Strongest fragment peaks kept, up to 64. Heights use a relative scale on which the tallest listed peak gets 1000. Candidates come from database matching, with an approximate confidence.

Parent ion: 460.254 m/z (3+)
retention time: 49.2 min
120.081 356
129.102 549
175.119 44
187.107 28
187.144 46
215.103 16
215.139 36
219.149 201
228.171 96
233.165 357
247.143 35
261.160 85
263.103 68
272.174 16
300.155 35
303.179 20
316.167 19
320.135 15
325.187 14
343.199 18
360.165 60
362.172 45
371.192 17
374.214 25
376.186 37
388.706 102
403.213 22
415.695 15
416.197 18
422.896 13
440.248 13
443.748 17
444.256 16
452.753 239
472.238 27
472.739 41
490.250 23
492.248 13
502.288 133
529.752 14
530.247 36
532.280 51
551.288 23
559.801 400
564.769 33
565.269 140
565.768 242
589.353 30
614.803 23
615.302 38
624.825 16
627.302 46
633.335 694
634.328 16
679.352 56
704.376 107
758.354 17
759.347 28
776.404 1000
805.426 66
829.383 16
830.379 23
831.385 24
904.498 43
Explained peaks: [(175.119, "y1"), (303.179, "y2"), (374.214, "y3"), (532.280, "y5"), (679.352, "y6"), (776.404, "y7"), (388.706, "y7^2"), (904.498, "y8"), (452.753, "y8^2"), (502.288, "y9^2"), (559.801, "y10^2"), (633.335, "y11^2"), (261.160, "b2"), (376.186, "b3"), (443.748, "y8-18^2"), (551.288, "y10-17^2"), (624.825, "y11-17^2"), (233.165, "a2"), (187.107, "int. DV-28"), (215.103, "int. DV"), (228.171, "int. VK"), (263.103, "int. FD"), (316.167, "int. PFA"), (343.199, "int. DVK"), (362.172, "int. FDV"), (440.248, "int. DVKP"), (120.081, "immonium F")]
Interpretation: IFDVKPFASAQR 0.99
PTMs: none | Chemical formula: C64H99N17O17 | Calculated monoisotopic mass: 1377.7405 Da | From protein: Pre-mRNA-splicing factor cwf17 (cwf17, O94620) | Residues: 245-256 | Neutral mass: 1377.740 Da | Order not shown by the fragments: A8-S9

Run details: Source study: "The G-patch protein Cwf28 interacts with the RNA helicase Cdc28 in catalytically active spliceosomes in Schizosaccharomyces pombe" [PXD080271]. This one is from Schizosaccharomyces pombe. The study asks which proteins associate with the essential fission yeast G-patch protein Cwf28, to place it within the spliceosome. Native Cwf28-containing complexes were isolated by tandem affinity purification from a TAP-tagged strain and identified by LC-MS/MS. Two biological replicates were each measured in technical duplicate, with no control pulldown. Conditions of this sample: strain: h- cwf28-TAP::KanMX4; genotype: Cwf28 C-terminally TAP-tagged; material: tandem affinity purification eluate from cells; treatment: bait: Cwf28-TAP; medium: YE + 5S, 32 °C; extract: tandem affinity purification, tryptic digest. Digested with trypsin. Instrument: LTQ Orbitrap Elite; fragmentation: HCD.